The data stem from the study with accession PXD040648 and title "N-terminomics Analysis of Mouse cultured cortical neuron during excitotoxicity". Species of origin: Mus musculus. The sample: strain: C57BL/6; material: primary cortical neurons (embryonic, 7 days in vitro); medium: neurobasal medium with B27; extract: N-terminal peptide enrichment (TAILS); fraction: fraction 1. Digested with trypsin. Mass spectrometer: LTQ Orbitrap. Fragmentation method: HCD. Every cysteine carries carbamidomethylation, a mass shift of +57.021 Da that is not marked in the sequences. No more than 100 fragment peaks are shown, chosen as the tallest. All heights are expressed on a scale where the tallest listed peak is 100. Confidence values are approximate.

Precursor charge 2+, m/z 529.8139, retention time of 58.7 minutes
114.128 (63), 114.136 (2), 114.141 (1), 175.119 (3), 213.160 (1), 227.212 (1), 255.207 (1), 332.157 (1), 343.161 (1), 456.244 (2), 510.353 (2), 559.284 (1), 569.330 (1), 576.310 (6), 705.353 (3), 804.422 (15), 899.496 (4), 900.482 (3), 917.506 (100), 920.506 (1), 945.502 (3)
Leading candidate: (+28.03)-LIVENLSSR (prob. 0.90)
Modifications: dimethylation on the N-terminus
Formula: C46H83N13O15
Explained intensity: 95%
Backbone bonds with an ion: 5 of 8
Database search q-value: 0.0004
What each peak is: 114.128: a1, 175.119: y1, 213.160: int IV, 227.212: a2, 255.207: b2, 332.157: y3-17, 343.161: int VEN, 456.244: int IVEN, 559.284: y5-17, 576.310: y5, 705.353: y6, 804.422: y7, 899.496: y8-18, 900.482: y8-17, 917.506: y8